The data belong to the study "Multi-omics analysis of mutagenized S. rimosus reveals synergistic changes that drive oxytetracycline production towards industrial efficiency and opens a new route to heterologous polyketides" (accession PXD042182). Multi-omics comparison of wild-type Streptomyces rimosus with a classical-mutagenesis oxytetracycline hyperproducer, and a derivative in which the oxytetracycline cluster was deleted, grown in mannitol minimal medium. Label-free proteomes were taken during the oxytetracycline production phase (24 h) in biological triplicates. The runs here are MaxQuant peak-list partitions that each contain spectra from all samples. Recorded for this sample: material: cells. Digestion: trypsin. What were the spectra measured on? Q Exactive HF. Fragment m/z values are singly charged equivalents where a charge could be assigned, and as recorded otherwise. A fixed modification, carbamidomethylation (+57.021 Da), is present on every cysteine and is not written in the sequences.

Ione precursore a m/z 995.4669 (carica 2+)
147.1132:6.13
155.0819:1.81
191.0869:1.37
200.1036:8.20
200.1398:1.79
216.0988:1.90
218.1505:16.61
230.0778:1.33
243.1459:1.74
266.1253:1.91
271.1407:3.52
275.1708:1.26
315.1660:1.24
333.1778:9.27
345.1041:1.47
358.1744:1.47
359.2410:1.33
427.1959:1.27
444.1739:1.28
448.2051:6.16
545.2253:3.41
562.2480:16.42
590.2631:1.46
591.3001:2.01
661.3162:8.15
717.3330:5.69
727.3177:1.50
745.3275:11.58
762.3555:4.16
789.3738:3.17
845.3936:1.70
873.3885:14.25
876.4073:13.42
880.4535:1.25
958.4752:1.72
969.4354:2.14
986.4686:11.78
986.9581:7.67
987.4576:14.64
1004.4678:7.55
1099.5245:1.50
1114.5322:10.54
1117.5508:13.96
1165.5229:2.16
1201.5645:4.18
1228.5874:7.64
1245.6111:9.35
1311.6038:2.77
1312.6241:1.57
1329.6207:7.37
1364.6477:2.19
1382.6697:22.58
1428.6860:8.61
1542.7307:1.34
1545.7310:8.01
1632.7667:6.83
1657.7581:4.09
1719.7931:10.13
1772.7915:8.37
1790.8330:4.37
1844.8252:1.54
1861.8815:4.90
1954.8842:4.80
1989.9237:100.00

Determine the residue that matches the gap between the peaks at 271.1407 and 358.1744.
The difference is 87.0337, which corresponds to serine (S), residue mass 87.0320.

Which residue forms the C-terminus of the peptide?
Lysine, K.

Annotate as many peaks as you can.
147.1132 y1 +K; 218.1505 y2 +A; 333.1778 y3 +D; 448.2051 y4 +D; 562.2480 y5 +N; 661.3162 y6 +V; 789.3738 y7 +Q; 876.4073 y8 +S; 1004.4678 y9 +Q; 1117.5508 y10 +L; 1245.6111 y11 +Q; 1382.6697 y12 +H; 1545.7310 y13 +Y; 1632.7667 y14 +S; 1719.7931 y15 +S; 1790.8330 y16 +A; 1861.8815 y17 +A; 200.1036 b3 +GAA; 271.1407 b4 +A; 358.1744 b5 +S; 745.3275 b8 +SYH; 873.3885 b9 +Q; 986.4686 b10 +L; 1114.5322 b11 +Q; 1201.5645 b12 +S; 1329.6207 b13 +Q; 1428.6860 b14 +V; 1542.7307 b15 +N; 1657.7581 b16 +D; 1772.7915 b17 +D; 200.1398 y2-H2O; 315.1660 y3-H2O; 545.2253 y5-NH3; 1228.5874 y11-NH3; 1364.6477 y12-H2O; 427.1959 b6-H2O; 590.2631 b7-H2O; 727.3177 b8-H2O; 1311.6038 b13-H2O; 243.1459 a4; 717.3330 a8; 845.3936 a9; 958.4752 a10; 986.9581 p-NH3++; 1989.9237 p; 216.0988 internal QS; 230.0778 internal ND; 266.1253 internal HQ; 345.1041 internal NDD; 444.1739 internal VNDD; 987.4576 p-NH3++ 13C

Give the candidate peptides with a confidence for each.
GAAASSYHQLQSQVNDDAK
Estimated confidence: 99%
Lower-ranked matches: n/a

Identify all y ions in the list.
y1, y2, y3, y4, y5, y6, y7, y8, y9, y10, y11, y12, y13, y14, y15, y16 and y17.

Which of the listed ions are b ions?
b3, b4, b5, b8, b9, b10, b11, b12, b13, b14, b15, b16 and b17.